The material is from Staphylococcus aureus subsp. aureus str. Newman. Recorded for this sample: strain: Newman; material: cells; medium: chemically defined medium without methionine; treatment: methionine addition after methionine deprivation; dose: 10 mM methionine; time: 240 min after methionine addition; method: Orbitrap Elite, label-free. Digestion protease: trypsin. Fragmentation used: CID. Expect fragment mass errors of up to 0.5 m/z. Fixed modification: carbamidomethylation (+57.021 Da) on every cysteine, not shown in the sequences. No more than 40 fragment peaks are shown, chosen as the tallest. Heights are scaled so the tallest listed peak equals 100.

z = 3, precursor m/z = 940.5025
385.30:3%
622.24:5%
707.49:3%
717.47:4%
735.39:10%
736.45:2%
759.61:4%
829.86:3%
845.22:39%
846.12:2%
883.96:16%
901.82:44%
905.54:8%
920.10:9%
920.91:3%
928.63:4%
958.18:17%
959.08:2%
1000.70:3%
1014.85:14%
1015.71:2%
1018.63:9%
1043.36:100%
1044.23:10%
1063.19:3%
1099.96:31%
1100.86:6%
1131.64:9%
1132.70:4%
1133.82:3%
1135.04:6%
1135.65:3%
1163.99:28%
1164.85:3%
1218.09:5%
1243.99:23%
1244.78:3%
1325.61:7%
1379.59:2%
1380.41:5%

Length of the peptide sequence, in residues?
25 residues.

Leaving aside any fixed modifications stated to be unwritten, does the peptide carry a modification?
The answer is no.

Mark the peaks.
385.30 is y(3); 622.24 is b(6); 707.49 is a(7); 717.47 is b(7)-H2O; 735.39 is b(7); 736.45 is b(7) M+1; 759.61 is y(6); 845.22 is y(14)++ or b(16)++; 883.96 is y(23)+++; 901.82 is y(15)++; 905.54 is b(9); 958.18 is y(16)++; 1000.70 is b(10)-H2O; 1014.85 is y(17)++; 1018.63 is b(10); 1043.36 is y(18)++; 1099.96 is y(19)++; 1131.64 is y(9) or b(11); 1135.04 is y(20)++; 1163.99 is y(21)++; 1218.09 is b(22)++; 1243.99 is y(22)++; 1325.61 is y(23)++

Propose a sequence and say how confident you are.
1. GIYCGAIGLLLPTEDDKMIFNIPIR (0.99)

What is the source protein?
Anthranilate/para-aminobenzoate synthase component I (pabB, A0A0H3K7H3), residues 319 to 343.

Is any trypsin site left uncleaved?
1 in total, after K17.

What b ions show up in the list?
b6, b7, b9, b10 and b22.

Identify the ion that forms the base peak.
The peak at m/z 1043.36 is assigned to y(18)++, which represents the last 18 residues (GLLLPTEDDKMIFNIPIR), charge 2+.